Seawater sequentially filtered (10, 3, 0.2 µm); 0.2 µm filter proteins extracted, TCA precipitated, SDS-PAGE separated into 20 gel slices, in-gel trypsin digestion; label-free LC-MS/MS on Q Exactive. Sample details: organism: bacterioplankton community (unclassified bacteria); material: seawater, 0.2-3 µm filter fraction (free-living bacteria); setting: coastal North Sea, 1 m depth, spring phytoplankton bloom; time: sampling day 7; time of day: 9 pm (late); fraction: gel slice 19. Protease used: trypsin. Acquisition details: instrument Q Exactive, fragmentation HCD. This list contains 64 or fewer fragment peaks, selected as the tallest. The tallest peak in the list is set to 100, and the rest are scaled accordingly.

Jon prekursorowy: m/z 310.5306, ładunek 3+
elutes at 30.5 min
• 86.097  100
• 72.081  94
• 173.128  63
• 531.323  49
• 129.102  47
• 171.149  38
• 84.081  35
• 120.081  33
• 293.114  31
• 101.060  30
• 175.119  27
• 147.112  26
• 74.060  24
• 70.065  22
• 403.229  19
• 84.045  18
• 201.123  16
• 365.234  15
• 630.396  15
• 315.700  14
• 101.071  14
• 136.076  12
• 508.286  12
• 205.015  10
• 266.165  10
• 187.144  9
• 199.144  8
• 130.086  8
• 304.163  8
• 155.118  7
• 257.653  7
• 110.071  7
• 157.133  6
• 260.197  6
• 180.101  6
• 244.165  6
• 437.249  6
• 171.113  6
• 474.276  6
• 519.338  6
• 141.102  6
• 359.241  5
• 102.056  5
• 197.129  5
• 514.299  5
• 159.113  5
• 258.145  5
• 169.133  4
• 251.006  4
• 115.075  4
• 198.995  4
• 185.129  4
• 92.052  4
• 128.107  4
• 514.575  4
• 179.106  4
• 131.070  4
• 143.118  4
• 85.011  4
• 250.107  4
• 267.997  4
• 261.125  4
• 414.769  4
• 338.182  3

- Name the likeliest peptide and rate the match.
  TVVVKVER
Certainty: 99%

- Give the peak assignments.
  72.081 → imm(V)
173.128 → a2
531.323 → y4
84.081 → imm(K-NH3)
175.119 → y1
74.060 → a1
403.229 → y3
84.045 → imm(E-H2O)
201.123 → b2
365.234 → y6 2+
630.396 → y5
315.700 → y5 2+
266.165 → y4 2+
304.163 → y2
257.653 → y4-NH3 2+
102.056 → imm(E)
514.299 → y4-NH3
414.769 → y7 2+

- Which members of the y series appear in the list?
  y1, y2, y3, y4, y5, y6 and y7.

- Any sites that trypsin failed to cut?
  The peptide has 1, after K5.

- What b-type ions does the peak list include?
  b2.